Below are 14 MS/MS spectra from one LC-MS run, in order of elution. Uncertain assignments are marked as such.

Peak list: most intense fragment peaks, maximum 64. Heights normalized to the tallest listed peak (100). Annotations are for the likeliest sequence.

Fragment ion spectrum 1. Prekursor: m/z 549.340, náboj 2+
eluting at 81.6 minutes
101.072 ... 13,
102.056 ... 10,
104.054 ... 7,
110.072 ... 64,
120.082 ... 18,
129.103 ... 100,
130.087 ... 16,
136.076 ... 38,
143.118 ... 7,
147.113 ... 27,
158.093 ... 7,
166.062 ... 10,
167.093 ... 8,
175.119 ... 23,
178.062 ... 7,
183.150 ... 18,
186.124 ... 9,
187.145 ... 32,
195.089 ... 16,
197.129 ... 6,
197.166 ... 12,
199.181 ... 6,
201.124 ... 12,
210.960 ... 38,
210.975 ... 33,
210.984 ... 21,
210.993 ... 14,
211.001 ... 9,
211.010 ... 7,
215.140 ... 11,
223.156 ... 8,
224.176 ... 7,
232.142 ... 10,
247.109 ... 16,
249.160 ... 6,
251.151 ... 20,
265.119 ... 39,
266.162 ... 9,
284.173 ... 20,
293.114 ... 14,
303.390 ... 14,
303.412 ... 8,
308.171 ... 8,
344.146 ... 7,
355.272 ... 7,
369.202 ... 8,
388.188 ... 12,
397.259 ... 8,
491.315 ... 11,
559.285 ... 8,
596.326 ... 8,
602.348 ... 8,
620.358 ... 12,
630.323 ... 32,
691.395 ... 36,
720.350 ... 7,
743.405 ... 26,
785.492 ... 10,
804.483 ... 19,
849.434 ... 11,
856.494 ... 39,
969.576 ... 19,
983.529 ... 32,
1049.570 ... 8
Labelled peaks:
m/z 856.49: y8
m/z 630.32: y6
m/z 743.41: y7
m/z 175.12: y1
m/z 969.58: y9
m/z 559.29: y5
m/z 158.09: y1-NH3
m/z 224.18: b2-H2O
m/z 355.27: b3
Plausible peptides:
1. KLLIAVTSD[-18.0106]R [55%]
2. KLLIAVT[-18.0106]SDR [20%]
3. KLLIAVTS[-18.0106]DR [15%]

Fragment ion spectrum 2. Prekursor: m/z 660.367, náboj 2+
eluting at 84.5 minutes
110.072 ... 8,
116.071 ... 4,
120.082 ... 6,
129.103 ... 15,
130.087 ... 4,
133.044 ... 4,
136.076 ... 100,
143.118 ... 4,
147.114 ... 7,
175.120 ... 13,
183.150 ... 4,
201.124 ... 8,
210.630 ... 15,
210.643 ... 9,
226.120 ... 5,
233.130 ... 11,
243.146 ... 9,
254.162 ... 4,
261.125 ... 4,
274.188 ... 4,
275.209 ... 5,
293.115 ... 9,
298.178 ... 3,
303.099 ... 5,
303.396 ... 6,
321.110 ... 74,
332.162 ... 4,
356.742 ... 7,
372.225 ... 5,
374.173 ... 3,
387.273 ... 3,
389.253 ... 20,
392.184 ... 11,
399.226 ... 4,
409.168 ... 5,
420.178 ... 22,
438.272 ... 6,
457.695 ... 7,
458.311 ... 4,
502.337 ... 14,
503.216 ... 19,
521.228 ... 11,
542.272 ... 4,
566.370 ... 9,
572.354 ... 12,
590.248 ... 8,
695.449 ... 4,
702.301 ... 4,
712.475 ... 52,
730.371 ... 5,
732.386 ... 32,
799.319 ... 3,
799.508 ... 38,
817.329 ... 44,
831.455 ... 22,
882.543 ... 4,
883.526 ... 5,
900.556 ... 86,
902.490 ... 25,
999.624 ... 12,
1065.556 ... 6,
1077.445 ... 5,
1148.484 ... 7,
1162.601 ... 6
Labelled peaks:
m/z 136.08: immonium Y
m/z 900.56: y8
m/z 321.11: b2
m/z 712.48: y6
m/z 799.51: y7
m/z 420.18: b3
m/z 389.25: y3
m/z 503.22: b4-H2O
m/z 129.10: y1-H2O
m/z 502.34: y4
m/z 999.62: y9
m/z 392.18: a3
m/z 521.23: b4
m/z 566.37: internal-PIINK
m/z 293.12: a2
m/z 243.15: internal-NK
m/z 590.25: b5-H2O
m/z 201.12: internal-VT
m/z 356.74: y6 2+
m/z 147.11: y1
m/z 438.27: internal-PIIN
m/z 883.53: y8-NH3
m/z 372.23: y3-NH3
m/z 303.10: b2-H2O
m/z 275.21: y2
m/z 399.23: internal-TSPI
m/z 882.54: y8-H2O
m/z 130.09: y1-NH3
m/z 695.45: y6-NH3
m/z 298.18: internal-SPI
Plausible peptides:
1. [+27.9949]-EYVTSPIINKK [90%]

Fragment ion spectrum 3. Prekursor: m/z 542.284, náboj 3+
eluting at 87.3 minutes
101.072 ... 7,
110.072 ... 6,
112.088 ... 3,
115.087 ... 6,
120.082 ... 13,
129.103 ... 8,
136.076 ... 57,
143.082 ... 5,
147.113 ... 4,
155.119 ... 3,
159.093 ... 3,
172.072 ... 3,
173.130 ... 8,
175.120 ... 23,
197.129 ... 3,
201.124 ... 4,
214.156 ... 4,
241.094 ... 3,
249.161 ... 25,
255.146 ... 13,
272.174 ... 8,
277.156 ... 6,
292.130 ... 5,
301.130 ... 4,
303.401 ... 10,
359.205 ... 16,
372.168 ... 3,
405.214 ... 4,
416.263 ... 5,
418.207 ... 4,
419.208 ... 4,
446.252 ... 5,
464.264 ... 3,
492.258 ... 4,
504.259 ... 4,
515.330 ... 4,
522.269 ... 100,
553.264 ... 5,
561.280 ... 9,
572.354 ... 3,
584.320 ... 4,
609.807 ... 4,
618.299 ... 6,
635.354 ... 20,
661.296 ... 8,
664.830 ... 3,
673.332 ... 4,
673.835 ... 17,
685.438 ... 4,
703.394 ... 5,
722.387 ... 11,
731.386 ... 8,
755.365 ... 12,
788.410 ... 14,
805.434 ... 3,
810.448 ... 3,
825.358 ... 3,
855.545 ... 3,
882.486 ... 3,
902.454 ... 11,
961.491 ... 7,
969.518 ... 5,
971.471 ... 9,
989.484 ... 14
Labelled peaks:
m/z 522.27: y4
m/z 136.08: immonium Y
m/z 249.16: internal-IY-CO
m/z 175.12: y1
m/z 635.35: y5
m/z 359.21: y3
m/z 989.48: b10
m/z 788.41: b8
m/z 120.08: immonium F
m/z 255.15: y2-NH3
m/z 722.39: y6
m/z 902.45: b9
m/z 971.47: b10-H2O
m/z 561.28: b5
m/z 731.39: b7
m/z 173.13: internal-SI-CO
m/z 272.17: y2
m/z 961.49: a10
m/z 618.30: b6
m/z 115.09: a2
m/z 277.16: internal-IY
m/z 703.39: a7
m/z 446.25: b4
m/z 143.08: b2
m/z 201.12: internal-SI
m/z 504.26: y4-H2O
m/z 419.21: internal-FRN[+0.9840]
m/z 112.09: immonium R-NH3
m/z 172.07: internal-GN
Plausible peptides:
1. AAFRN[+0.9840]GLGNSIYSPR via the M+1 peak [90%]

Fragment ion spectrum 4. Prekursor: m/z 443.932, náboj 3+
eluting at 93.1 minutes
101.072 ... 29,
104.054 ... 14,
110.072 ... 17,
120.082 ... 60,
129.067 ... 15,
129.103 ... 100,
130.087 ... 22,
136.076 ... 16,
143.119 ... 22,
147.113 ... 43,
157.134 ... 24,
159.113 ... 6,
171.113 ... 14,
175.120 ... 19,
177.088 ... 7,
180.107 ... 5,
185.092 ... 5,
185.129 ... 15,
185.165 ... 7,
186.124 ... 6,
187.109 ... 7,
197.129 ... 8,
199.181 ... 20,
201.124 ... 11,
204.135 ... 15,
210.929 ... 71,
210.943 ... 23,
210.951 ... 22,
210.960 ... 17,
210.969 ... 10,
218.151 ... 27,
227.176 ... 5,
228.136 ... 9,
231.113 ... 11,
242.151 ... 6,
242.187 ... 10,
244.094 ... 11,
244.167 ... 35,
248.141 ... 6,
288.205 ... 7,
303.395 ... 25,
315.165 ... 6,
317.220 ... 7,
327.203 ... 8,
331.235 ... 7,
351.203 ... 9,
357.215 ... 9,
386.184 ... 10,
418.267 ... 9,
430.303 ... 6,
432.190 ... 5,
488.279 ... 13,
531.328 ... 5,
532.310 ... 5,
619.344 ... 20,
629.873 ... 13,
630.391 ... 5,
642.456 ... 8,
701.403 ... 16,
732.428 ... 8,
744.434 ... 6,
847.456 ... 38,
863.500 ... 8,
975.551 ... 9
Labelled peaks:
m/z 129.10: y1-H2O
m/z 147.11: y1
m/z 847.46: y8
m/z 101.07: a2
m/z 218.15: y2
m/z 130.09: y1-NH3
m/z 619.34: y6
m/z 129.07: b2
m/z 629.87: y12 2+
m/z 488.28: y9 2+
m/z 201.12: y2-NH3
m/z 357.22: internal-IKD
m/z 418.27: y4
m/z 975.55: y9
m/z 732.43: y7
m/z 331.24: y3
m/z 242.15: b3
m/z 315.17: internal-ISN
m/z 532.31: y5
Plausible peptides:
1. AGIIKDISNSIAK [99%]

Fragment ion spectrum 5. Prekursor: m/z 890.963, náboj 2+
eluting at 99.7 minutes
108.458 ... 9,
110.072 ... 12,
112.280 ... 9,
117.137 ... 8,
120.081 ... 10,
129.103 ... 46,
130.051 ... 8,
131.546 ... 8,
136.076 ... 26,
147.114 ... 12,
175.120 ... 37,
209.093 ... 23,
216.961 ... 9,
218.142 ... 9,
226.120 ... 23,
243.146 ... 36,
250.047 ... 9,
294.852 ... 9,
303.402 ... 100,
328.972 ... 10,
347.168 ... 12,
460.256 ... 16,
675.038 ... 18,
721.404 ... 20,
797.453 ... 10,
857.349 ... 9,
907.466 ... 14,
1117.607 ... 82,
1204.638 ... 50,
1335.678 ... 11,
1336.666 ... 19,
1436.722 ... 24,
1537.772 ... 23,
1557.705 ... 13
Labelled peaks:
m/z 1117.61: y10
m/z 1204.64: y11
m/z 175.12: y1
m/z 243.15: b2
m/z 136.08: immonium Y
m/z 1436.72: y13
m/z 1537.77: y14
m/z 226.12: b2-NH3
m/z 721.40: y6
m/z 907.47: y8
m/z 1335.68: y12
Plausible peptides:
1. NKTTMSPIADYVQGVR via the M+1 peak [99%]

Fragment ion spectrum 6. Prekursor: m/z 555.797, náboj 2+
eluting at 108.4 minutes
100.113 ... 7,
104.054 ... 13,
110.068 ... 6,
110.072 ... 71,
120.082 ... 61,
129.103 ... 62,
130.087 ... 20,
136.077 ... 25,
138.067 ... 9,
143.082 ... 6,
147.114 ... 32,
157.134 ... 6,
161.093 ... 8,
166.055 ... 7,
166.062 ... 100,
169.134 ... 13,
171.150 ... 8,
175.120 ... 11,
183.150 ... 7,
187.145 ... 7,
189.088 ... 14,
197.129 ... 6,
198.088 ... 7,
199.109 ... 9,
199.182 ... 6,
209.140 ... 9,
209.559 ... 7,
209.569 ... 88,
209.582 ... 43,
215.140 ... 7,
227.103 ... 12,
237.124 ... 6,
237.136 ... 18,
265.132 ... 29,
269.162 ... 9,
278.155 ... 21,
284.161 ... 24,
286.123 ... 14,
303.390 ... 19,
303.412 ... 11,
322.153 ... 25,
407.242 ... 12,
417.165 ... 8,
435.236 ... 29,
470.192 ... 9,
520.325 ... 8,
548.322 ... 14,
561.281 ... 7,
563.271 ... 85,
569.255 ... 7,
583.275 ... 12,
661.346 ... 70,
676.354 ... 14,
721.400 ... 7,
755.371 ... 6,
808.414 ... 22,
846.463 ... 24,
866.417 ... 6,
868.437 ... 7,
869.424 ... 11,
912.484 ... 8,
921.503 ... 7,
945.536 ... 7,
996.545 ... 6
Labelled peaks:
m/z 166.06: b1
m/z 563.27: y5
m/z 110.07: immonium H
m/z 129.10: y1-H2O
m/z 147.11: y1
m/z 435.24: b4
m/z 265.13: b2
m/z 322.15: b3
m/z 846.46: y8
m/z 278.16: y2
m/z 130.09: y1-NH3
m/z 237.14: a2
m/z 676.35: y6
m/z 286.12: internal-PGM
m/z 548.32: b5
m/z 104.05: immonium M
m/z 407.24: a4
m/z 138.07: a1
m/z 417.17: internal-PGMM
m/z 520.33: a5
m/z 945.54: y9
Plausible peptides:
1. [+27.9949]-HVGLIPGMMK [90%]

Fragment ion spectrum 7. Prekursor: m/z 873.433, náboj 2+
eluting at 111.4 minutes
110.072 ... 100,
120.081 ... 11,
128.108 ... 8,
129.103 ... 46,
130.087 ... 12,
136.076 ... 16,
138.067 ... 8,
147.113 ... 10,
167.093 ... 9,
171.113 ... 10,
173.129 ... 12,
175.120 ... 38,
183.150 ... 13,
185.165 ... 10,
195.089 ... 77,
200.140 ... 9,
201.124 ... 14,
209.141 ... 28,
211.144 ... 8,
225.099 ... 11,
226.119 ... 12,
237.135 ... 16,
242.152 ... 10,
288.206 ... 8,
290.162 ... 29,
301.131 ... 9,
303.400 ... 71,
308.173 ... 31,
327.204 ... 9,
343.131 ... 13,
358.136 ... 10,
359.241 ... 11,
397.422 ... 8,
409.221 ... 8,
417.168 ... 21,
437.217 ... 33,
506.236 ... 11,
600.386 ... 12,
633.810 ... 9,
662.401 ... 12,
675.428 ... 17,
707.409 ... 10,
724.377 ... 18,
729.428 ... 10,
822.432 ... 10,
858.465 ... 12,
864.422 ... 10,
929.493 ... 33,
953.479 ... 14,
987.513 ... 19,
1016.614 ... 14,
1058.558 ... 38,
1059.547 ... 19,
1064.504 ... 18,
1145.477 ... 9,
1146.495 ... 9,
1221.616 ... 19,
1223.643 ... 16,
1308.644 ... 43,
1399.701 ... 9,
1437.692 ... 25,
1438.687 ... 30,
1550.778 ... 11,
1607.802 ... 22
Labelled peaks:
m/z 110.07: immonium H
m/z 195.09: b2
m/z 1308.64: y11
m/z 175.12: y1
m/z 1058.56: y9
m/z 437.22: b4
m/z 308.17: b3
m/z 1438.69: y12 isotope
m/z 290.16: b3-H2O
m/z 1437.69: y12
m/z 1607.80: y14
m/z 1221.62: y10
m/z 987.51: y8
m/z 136.08: immonium Y
m/z 600.39: y5
m/z 858.47: y7
m/z 359.24: y3
m/z 1550.78: y13
m/z 506.24: b5-H2O
m/z 171.11: internal-GI
m/z 729.43: y6
m/z 864.42: precursor-NH3 2+
m/z 242.15: internal-IQ
m/z 167.09: a2
m/z 1145.48: b10
m/z 288.21: y2
m/z 409.22: a4
Plausible peptides:
1. HGIESYAEEEIQAIR via the M+1 peak [99%]

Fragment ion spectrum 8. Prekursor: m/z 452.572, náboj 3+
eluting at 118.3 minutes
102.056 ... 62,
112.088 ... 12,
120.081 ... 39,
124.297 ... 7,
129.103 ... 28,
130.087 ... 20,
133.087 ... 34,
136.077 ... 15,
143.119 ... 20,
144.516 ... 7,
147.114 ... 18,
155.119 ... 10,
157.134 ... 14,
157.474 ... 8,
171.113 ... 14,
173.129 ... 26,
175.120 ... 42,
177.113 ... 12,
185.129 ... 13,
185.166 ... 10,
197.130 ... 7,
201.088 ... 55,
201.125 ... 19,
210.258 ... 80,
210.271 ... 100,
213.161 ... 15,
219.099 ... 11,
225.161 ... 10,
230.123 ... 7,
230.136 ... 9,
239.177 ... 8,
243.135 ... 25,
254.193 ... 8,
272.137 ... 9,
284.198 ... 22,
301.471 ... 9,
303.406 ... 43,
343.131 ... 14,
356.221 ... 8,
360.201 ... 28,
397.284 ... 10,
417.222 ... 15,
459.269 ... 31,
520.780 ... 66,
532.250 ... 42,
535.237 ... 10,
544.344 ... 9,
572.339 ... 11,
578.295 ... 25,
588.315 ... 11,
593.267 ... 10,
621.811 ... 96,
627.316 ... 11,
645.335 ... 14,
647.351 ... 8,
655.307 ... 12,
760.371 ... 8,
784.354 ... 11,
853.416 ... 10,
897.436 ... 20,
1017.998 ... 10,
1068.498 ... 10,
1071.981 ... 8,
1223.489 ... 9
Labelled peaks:
m/z 621.81: y11 2+
m/z 102.06: immonium E
m/z 175.12: y1
m/z 120.08: immonium F
m/z 459.27: y4
m/z 360.20: y3
m/z 173.13: a2
m/z 578.30: y10 2+
m/z 897.44: b8
m/z 201.13: b2
m/z 112.09: immonium R-NH3
m/z 655.31: b6
m/z 627.32: a6
m/z 588.32: y5
m/z 230.14: y4 2+
m/z 272.14: y2-NH3
Plausible peptides:
1. LSDGLFLEVANR + a sodium ion in place of a proton (+21.982 Da) (site open) [90%]

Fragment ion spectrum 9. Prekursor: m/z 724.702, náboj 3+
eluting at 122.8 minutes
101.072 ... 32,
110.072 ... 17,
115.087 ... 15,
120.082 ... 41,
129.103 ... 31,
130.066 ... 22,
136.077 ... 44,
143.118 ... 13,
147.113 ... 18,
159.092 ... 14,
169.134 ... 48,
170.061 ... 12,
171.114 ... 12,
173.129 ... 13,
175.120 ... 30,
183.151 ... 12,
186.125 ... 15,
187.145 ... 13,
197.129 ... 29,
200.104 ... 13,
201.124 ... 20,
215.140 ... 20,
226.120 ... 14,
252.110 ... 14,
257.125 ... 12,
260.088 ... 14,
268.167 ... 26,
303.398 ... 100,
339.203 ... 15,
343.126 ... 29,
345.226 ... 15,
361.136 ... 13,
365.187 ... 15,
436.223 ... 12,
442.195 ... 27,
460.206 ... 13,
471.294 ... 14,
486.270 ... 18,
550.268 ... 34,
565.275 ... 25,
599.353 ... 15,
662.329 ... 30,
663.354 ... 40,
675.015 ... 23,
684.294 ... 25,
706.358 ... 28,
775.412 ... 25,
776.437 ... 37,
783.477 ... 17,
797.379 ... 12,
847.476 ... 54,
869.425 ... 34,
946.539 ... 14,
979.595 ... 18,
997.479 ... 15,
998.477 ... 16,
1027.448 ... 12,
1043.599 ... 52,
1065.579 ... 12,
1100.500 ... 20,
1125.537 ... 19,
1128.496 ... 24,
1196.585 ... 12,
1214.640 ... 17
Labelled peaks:
m/z 136.08: immonium Y
m/z 869.43: y7
m/z 101.07: immonium Q
m/z 662.33: b6
m/z 175.12: y1
m/z 706.36: y6
m/z 775.41: b7
m/z 565.28: b5
m/z 1125.54: y9
m/z 110.07: immonium H
m/z 998.48: b18 2+
m/z 339.20: internal-PLQ
m/z 345.23: y3
m/z 997.48: y8
m/z 252.11: b2
m/z 1196.59: y10
Plausible peptides:
1. HNVVDPLQAAQQYTMEGLR via the M+2 peak [99%]

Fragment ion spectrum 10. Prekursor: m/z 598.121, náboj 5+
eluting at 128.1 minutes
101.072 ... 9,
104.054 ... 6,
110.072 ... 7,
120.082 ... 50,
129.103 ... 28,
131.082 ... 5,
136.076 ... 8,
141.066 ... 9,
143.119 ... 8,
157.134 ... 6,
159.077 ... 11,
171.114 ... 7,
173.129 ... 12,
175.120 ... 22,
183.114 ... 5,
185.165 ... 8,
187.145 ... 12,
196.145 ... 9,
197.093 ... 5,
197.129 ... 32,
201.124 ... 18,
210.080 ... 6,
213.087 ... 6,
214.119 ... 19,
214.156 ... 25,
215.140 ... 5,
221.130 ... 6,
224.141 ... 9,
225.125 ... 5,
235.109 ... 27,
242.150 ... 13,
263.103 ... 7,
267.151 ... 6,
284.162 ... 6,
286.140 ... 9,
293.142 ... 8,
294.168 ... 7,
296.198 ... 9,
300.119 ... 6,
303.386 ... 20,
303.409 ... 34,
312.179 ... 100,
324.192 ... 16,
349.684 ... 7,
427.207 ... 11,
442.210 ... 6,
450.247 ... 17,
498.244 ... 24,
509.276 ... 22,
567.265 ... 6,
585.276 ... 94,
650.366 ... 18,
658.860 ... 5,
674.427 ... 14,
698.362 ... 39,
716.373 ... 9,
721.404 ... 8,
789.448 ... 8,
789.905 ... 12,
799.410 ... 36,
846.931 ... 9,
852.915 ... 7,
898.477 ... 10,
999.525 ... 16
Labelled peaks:
m/z 312.18: y2
m/z 585.28: y5
m/z 120.08: immonium F
m/z 698.36: y6
m/z 799.41: y7
m/z 197.13: internal-LT-H2O
m/z 214.16: a2
m/z 498.24: y4
m/z 175.12: y1
m/z 509.28: b5-H2O
m/z 214.12: internal-VN
m/z 201.12: internal-SL
m/z 999.53: y9
m/z 324.19: b3-NH3
m/z 242.15: b2
m/z 187.15: internal-LT-CO
m/z 173.13: internal-SL-CO
m/z 427.21: y3
m/z 159.08: internal-SA
m/z 898.48: y8
m/z 141.07: internal-SA-H2O
m/z 101.07: a1
m/z 224.14: b2-H2O
m/z 286.14: internal-VAD
m/z 293.14: y5 2+
m/z 143.12: internal-VA-CO
m/z 171.11: internal-VA
m/z 110.07: immonium H
m/z 294.17: y2-H2O
m/z 349.68: y6 2+
m/z 213.09: internal-DP
m/z 300.12: internal-PDS
m/z 104.05: immonium M
m/z 567.27: y5-H2O
m/z 225.13: b2-NH3
m/z 131.08: internal-SA-CO
m/z 215.14: internal-LT
m/z 183.11: internal-SL-H2O
Plausible peptides:
1. QLVADPDSLKGFKEVNMLTVTLSADHR via the M+2 peak [85%]
2. none of these [15%]

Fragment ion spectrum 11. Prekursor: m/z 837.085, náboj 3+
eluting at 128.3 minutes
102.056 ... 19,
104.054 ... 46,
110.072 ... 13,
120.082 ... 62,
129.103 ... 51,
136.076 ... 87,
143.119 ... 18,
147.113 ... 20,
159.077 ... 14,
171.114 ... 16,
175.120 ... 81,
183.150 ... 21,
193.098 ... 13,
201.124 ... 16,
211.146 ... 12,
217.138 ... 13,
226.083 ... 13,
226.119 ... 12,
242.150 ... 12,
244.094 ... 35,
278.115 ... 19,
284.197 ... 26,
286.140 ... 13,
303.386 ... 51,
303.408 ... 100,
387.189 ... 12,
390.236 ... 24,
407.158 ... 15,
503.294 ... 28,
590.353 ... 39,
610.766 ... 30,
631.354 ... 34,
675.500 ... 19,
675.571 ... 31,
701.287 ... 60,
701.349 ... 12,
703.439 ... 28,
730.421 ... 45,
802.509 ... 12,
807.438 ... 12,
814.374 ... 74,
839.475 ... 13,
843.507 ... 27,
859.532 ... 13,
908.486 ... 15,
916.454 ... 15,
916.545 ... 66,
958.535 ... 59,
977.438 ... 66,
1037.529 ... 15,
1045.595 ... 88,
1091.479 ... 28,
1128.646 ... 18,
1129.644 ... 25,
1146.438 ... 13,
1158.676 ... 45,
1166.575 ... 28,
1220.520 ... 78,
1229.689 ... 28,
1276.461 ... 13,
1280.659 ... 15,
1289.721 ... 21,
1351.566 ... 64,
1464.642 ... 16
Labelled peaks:
m/z 1045.60: y10
m/z 136.08: immonium Y
m/z 1220.52: b10
m/z 814.37: b7
m/z 916.55: y9
m/z 977.44: b8
m/z 1351.57: b11
m/z 701.29: b6
m/z 129.10: y1-H2O
m/z 104.05: immonium M
m/z 1158.68: y11
m/z 590.35: y5
m/z 244.09: internal-NE
m/z 610.77: b10 2+
m/z 703.44: y6
m/z 1091.48: b9
m/z 390.24: y3
m/z 1289.72: y12
m/z 147.11: y1
m/z 102.06: a1
m/z 278.12: internal-YN
m/z 1464.64: b12
m/z 201.12: internal-IS
m/z 407.16: internal-YNE
m/z 859.53: y8
m/z 226.08: internal-NE-H2O
m/z 802.51: y7
Plausible peptides:
1. [+27.9949]-TREGNDLYNEMIEGGVISLKDK [60%]
2. none of these [40%]

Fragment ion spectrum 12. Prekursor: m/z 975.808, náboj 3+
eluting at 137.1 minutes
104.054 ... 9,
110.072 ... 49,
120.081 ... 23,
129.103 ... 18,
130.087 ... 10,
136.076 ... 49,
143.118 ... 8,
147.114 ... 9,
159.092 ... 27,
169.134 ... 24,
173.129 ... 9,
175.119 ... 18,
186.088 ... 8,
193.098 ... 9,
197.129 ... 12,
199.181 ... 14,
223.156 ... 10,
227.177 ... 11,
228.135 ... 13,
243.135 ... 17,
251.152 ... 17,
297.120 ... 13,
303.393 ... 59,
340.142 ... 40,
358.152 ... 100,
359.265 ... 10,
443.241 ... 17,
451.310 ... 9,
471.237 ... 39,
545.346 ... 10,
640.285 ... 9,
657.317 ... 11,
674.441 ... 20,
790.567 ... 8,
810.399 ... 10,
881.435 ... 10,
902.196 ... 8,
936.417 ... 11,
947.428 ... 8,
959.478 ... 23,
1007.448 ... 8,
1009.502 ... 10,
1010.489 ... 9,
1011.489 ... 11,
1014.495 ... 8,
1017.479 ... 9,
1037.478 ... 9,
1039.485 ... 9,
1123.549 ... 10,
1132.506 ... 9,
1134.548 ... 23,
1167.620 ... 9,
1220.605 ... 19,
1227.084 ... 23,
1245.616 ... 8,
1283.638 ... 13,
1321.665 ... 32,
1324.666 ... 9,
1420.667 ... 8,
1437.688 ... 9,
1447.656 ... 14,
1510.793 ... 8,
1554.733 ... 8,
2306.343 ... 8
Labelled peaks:
m/z 358.15: b3
m/z 136.08: immonium Y
m/z 110.07: immonium H
m/z 340.14: b3-H2O
m/z 471.24: b4
m/z 1321.67: y12
m/z 159.09: immonium W
m/z 120.08: immonium F
m/z 959.48: y17 2+
m/z 1227.08: y21 2+
m/z 1220.61: y11
m/z 175.12: y1
m/z 243.14: internal-LE
m/z 251.15: internal-HL
m/z 443.24: a4
m/z 1283.64: y22 2+
m/z 228.14: internal-GLG
m/z 657.32: b5
m/z 1011.49: y9 isotope
m/z 810.40: y7
m/z 881.44: y8
m/z 223.16: internal-HL-CO
m/z 1123.55: y10
m/z 640.29: y5
m/z 1010.49: y9
m/z 193.10: a2
Plausible peptides:
1. GYHLWSFDLRPDDTPLEAGLGFTC[+57.0215]R via the M+2 peak [99%]

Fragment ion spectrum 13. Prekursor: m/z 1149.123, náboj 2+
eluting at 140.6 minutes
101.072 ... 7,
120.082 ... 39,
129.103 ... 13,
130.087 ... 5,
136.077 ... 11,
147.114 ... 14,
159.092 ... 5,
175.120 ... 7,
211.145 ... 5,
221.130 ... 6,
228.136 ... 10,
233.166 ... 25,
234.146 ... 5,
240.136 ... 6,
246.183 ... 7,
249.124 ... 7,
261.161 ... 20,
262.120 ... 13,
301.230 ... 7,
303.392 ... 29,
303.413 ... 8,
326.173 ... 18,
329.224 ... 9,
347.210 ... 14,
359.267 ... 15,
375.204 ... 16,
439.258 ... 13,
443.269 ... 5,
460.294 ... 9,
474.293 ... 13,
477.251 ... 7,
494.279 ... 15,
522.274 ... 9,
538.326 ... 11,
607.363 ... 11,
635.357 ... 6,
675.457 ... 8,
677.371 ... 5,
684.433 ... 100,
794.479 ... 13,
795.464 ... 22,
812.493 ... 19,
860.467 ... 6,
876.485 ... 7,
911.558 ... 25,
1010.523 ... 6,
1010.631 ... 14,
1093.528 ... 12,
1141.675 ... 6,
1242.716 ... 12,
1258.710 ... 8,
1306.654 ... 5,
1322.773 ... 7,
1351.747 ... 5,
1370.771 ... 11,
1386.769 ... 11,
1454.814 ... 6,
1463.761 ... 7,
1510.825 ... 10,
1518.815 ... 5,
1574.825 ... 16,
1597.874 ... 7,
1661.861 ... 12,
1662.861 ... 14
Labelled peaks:
m/z 684.43: y6
m/z 120.08: immonium F
m/z 233.17: a2
m/z 911.56: y8
m/z 795.46: y7-NH3
m/z 261.16: b2
m/z 812.49: y7
m/z 326.17: internal-PLD
m/z 375.20: internal-LFGG
m/z 1574.83: y15
m/z 494.28: a5
m/z 359.27: y3
m/z 1662.86: y16 isotope
m/z 1010.63: y9
m/z 147.11: y1
m/z 129.10: y1-H2O
m/z 262.12: internal-FGG
m/z 474.29: y4
m/z 794.48: y7-H2O
m/z 439.26: internal-PLDL
m/z 1242.72: y11
m/z 1661.86: y16
m/z 538.33: internal-PLDLV
m/z 607.36: a6
m/z 1370.77: y13
m/z 228.14: internal-VQ
m/z 522.27: b5
m/z 1597.87: y16-CH4SO
m/z 246.18: y2
m/z 101.07: immonium Q
m/z 635.36: b6
m/z 1141.68: y10
m/z 130.09: y1-NH3
m/z 211.15: internal-PL
m/z 677.37: y13-NH3 2+
Plausible peptides:
1. FLFGGLSGM[+15.9949]GATMVVQPLDLVK via the M+1 peak [95%]

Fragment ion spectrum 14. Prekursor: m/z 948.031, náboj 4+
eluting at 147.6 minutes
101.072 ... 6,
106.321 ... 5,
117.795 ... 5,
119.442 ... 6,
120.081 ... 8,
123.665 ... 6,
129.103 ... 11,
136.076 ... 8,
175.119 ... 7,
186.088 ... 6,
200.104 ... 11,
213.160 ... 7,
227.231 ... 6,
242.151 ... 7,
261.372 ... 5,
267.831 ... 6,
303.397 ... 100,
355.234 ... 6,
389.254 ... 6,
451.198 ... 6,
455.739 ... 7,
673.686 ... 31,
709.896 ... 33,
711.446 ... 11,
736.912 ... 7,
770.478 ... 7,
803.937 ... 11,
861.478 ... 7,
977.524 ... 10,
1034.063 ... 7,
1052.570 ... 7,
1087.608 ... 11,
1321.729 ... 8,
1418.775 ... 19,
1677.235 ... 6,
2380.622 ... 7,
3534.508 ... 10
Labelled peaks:
m/z 709.90: y12 2+
m/z 1418.78: y12
m/z 711.45: b7
m/z 803.94: y14 2+
m/z 1087.61: y9
m/z 977.52: y17 2+
m/z 136.08: immonium Y
m/z 1321.73: y11
m/z 1034.06: y18 2+
m/z 175.12: y1
m/z 861.48: b17 2+
m/z 355.23: internal-ILQ
m/z 389.25: y3
m/z 101.07: immonium Q
Plausible peptides:
1. AKLGEVILQADDVAQAVLYALSTPPHTQVEQITLR via the M+1 peak [90%]

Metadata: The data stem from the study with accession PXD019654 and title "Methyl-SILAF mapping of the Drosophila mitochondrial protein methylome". Sample origin: Drosophila melanogaster. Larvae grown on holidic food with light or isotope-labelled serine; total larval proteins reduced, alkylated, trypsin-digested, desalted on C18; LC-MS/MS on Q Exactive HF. enzyme=trypsin. Fragment ions were generated by HCD.